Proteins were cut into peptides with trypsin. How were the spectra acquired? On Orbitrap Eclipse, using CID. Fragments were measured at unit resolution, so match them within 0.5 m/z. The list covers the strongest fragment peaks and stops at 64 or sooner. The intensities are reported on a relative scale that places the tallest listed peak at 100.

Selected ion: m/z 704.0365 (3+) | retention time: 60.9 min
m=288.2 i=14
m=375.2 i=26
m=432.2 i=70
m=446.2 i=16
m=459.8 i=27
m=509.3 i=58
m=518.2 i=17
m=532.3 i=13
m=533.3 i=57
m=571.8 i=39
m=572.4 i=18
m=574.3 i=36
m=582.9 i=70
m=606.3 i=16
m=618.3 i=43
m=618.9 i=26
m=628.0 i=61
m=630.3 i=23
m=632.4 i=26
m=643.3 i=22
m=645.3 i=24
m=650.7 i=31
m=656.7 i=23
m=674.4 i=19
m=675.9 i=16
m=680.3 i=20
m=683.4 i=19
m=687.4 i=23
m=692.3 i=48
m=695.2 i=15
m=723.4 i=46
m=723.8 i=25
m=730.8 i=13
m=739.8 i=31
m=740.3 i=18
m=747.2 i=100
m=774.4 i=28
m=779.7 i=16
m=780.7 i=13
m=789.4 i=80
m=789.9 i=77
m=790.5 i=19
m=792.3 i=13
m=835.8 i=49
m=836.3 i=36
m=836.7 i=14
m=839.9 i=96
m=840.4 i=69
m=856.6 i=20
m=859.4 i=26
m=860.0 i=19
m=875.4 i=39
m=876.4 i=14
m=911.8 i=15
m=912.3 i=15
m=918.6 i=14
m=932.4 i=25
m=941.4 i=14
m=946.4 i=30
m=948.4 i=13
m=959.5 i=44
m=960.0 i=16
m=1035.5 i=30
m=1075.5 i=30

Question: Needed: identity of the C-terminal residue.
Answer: R, that is, arginine.

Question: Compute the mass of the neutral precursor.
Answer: The expression (m/z − 1.00728) × 3 evaluates to 2109.088 Da.

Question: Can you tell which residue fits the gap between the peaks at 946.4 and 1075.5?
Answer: The gap is 129.1, which matches glutamate (E), residue mass 129.0.

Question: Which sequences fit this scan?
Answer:
  (tmtpro)-AETVSGSVEAQDVTGSLR [99%]

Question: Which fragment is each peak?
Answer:
- y(2)+, 288.2
- y(3)+, 375.2
- y(4)+, 432.2
- y(5)+, 533.3
- y(6)+, 632.4
- y(7)+, 747.2
- y(8)+, 875.4
- y(9)+, 946.4
- y(10)+, 1075.5
- b(3)+, 606.3
- b(5)+, 792.3
- b(8)+, 1035.5
- b(9)++, 582.9
- b(10)++, 618.3
- b(12)++, 739.8
- b(13)++, 789.4
- b(14)++, 839.9
- b(16)++, 911.8
- b(4)-H2O+, 687.4
- b(5)-H2O+, 774.4
- b(12)-H2O++, 730.8
- b(17)-H2O++, 959.5
- y(8)+ iso1, 876.4

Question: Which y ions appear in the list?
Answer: y2, y3, y4, y5, y6, y7, y8, y9 and y10.

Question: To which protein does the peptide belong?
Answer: DUF4097 domain-containing protein (KY5_5408c, A0A291QFY3), residues 136 to 153.